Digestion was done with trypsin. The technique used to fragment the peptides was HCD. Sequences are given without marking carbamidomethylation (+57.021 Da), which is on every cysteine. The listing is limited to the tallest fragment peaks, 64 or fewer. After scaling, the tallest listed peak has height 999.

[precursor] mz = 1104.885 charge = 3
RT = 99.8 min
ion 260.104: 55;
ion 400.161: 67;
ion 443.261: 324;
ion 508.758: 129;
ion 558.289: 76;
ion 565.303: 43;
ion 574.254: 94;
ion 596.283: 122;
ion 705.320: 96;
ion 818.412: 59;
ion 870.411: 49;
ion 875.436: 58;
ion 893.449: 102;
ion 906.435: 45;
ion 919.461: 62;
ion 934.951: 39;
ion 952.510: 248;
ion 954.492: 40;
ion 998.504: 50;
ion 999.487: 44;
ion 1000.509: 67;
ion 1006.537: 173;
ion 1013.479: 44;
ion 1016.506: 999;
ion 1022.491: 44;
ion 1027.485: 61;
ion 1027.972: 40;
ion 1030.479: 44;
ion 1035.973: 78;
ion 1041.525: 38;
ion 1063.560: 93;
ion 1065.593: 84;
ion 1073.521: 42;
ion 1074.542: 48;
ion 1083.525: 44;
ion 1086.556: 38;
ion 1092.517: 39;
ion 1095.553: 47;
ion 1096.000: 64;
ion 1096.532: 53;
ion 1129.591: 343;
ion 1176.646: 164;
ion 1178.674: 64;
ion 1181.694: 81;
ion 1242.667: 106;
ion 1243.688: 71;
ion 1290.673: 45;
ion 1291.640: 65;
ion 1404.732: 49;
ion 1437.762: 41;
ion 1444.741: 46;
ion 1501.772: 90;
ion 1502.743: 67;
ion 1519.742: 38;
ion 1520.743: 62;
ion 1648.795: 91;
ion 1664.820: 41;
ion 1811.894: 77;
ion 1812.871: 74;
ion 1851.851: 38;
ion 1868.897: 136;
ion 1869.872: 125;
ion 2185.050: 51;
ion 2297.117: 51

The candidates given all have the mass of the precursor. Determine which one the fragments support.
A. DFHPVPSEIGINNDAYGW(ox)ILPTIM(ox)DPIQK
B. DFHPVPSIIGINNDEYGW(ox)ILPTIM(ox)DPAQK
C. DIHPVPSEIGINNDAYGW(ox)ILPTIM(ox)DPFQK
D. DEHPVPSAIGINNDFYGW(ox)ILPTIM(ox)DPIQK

B = DFHPVPSIIGINNDEYGW(ox)ILPTIM(ox)DPAQK. Looking at matched b and y ions, we get 4 for A, 30 for B, 3 for C and 1 for D.

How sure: very likely
Interpreted peaks: 260.10 -> internal GW(ox), 400.16 -> b(3), 443.26 -> y(4), 508.76 -> y(9)++, 558.29 -> y(5), 565.30 -> y(10)++, 574.25 -> internal PTIM(ox)D, 596.28 -> b(5), 705.32 -> y(6), 818.41 -> y(7), 875.44 -> b(8)-H2O, 893.45 -> b(8), 906.44 -> b(16)++, 919.46 -> y(8), 934.95 -> b(17)++, 952.51 -> y(9)-CH4SO, 998.50 -> y(9)-H2O, 999.49 -> y(9)-NH3, 1006.54 -> b(9), 1016.51 -> y(9), 1027.49 -> b(18)-NH3++, 1035.97 -> b(18)++, 1063.56 -> b(10), 1065.59 -> y(10)-CH4SO, 1083.53 -> b(19)-H2O++, 1092.52 -> b(19)++, 1129.59 -> y(10), 1176.65 -> b(11), 1178.67 -> y(11)-CH4SO, 1242.67 -> y(11), 1290.67 -> b(12), 1404.73 -> b(13), 1444.74 -> y(12), 1501.77 -> y(13), 1502.74 -> b(14)-NH3, 1519.74 -> b(14), 1520.74 -> b(14) isotope, 1648.80 -> b(15), 1664.82 -> y(14), 1811.89 -> b(16), 1851.85 -> b(17)-NH3, 1868.90 -> b(17), 2297.12 -> b(20)